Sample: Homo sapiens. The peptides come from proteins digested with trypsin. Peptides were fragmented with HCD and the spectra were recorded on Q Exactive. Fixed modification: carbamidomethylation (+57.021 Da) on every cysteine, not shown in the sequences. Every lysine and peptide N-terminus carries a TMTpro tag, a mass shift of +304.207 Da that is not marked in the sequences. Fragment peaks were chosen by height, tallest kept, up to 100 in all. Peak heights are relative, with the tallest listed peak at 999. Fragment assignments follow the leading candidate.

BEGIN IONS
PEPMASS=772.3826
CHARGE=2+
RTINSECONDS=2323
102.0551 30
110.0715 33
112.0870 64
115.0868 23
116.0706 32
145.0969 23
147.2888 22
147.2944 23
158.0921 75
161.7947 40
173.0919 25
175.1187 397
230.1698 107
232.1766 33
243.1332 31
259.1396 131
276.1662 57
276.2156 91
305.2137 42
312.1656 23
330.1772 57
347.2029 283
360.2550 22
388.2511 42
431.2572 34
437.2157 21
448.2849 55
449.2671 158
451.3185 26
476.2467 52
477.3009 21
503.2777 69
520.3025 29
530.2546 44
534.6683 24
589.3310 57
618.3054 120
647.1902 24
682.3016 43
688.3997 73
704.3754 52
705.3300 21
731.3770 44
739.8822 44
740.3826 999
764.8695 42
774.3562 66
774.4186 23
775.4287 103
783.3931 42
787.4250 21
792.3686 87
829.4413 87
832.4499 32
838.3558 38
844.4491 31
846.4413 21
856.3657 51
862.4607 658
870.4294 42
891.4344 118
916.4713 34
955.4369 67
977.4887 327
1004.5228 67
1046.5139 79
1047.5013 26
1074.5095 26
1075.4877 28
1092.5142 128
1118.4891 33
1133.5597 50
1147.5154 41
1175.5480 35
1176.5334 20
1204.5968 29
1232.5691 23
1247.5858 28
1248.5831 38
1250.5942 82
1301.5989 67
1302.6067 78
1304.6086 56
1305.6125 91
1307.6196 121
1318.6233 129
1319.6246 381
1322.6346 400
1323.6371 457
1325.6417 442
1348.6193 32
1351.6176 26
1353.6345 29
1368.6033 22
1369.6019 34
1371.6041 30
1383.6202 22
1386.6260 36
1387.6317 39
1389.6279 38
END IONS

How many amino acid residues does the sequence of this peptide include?
The peptide has 11 residues.

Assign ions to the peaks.
ion	m/z
imm E	102.0551
imm R-NH3	112.0870
y1-NH3	158.0921
y1	175.1187
y2-NH3	259.1396
y2	276.1662
whole tag	305.2137
y3-NH3	330.1772
y3	347.2029
y4	476.2467
b2-CH4SO	503.2777
y5	589.3310
b3-CH4SO	618.3054
b3	682.3016
y6	688.3997
parent-CH4SO++	740.3826
y7	775.4287
b5-CH4SO	792.3686
b5-H2O	838.3558
y8-H2O	844.4491
b5	856.3657
y8	862.4607
b6-CH4SO	891.4344
b6	955.4369
y9	977.4887
b7-CH4SO	1004.5228
y10-H2O	1074.5095
y10-NH3	1075.4877
y10	1092.5142
b8-CH4SO	1133.5597
b9-CH4SO	1204.5968
b9-H2O	1250.5942

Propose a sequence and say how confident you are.
M(ox)DDSSVLEATR (0.99)

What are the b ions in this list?
b3, b5 and b6.

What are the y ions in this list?
y1, y2, y3, y4, y5, y6, y7, y8, y9 and y10.